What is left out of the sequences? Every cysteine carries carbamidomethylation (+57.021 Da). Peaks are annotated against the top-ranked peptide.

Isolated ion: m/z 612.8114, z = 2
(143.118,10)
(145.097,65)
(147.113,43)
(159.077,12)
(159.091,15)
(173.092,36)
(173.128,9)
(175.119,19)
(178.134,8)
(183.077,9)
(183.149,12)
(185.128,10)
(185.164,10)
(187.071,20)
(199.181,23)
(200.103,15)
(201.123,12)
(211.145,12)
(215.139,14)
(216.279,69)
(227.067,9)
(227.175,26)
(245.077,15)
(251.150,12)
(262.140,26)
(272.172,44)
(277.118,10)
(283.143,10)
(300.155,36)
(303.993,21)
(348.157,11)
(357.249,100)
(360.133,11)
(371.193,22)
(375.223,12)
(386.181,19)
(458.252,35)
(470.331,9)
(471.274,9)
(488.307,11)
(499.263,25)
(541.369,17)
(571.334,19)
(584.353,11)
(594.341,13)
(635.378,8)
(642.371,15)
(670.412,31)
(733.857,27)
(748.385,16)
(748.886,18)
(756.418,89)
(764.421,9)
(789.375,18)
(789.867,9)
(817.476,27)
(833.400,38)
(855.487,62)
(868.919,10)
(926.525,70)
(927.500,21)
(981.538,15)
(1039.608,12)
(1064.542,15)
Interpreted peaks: {"y1": 147.113, "b2-H2O": 227.067, "b2": 245.077, "y3": 357.249, "y4": 470.331, "y5": 541.369, "y6": 670.412, "y7": 817.476}
Call: EDYFEAIPLK (confident)
Monoisotopic mass: 1223.6074 Da
Error: +0.7 ppm
Share of listed intensity explained: 17%
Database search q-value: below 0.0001
Apparently also in the isolation window: GEIAVNALWPR, 2+, precursor 613.34. Ions: y1 175.119, b2 187.071, y2 272.172, b3 300.155, b4 371.193, y3 458.252, y4 571.334, y5 642.371, y6 756.418, y7 855.487, y8 926.525, y9 1039.608

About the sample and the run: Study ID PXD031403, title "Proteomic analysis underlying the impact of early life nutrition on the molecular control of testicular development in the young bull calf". The sample analysed here came from Bos taurus. Recorded for this sample: material: testes parenchyma. For digestion, trypsin was used. MS instrument: Q Exactive | fragmentation: HCD.